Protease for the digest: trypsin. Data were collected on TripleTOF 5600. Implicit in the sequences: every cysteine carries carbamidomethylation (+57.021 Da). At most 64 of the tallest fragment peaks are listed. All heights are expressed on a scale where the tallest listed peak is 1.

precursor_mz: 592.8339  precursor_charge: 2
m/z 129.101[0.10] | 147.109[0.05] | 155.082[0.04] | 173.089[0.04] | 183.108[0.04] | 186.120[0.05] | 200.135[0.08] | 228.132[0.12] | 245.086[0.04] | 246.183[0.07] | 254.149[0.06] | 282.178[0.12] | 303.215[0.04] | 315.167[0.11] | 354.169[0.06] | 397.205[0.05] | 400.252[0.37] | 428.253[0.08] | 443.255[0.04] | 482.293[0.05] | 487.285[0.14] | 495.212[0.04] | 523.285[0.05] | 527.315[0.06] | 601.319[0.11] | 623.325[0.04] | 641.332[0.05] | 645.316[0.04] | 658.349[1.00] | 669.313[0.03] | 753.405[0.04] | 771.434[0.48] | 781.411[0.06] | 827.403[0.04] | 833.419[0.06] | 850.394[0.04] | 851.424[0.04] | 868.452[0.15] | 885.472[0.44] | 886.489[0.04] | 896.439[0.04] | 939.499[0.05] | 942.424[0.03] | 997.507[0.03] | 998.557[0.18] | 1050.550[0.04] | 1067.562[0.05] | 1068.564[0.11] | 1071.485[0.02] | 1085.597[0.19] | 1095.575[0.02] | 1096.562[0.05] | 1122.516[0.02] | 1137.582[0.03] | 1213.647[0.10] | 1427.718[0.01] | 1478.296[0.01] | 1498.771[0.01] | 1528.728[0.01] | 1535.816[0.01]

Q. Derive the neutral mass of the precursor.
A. Take the m/z, subtract 1.00728, multiply what remains by 2, and you get 1183.653 Da.

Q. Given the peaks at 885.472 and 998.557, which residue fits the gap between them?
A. Observed 113.085, residue mass 113.084, matched to leucine or isoleucine (L/I).

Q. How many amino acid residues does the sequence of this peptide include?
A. A total of 12 residues.

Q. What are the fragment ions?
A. 147.109 (y1 +K), 246.183 (y2 +V), 400.252 (y4 +PG), 487.285 (y5 +S), 601.319 (y6 +N), 658.349 (y7 +G), 771.434 (y8 +L), 885.472 (y9 +N), 998.557 (y10 +L), 1085.597 (y11 +S), 527.315 (b5), 939.499 (b10), 129.101 (y1-H2O), 641.332 (y7-NH3), 868.452 (y9-NH3), 1067.562 (y11-H2O), 1068.564 (y11-NH3), 282.178 (b3-H2O), 397.205 (b4-NH3), 155.082 (internal PG), 228.132 (internal LN), 254.149 (internal PGV), 315.167 (internal SLN)

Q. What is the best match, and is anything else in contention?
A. VSLNLGNSPGVK (0.99)

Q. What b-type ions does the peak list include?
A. b5 and b10.

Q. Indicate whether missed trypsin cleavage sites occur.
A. No site was missed.

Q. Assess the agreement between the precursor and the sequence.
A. The error is -2.4 ppm, given a calculated m/z of 592.8353.

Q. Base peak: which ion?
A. Assignment for m/z 658.349: y7, i.e. the last 7 residues (GNSPGVK), charge 1+.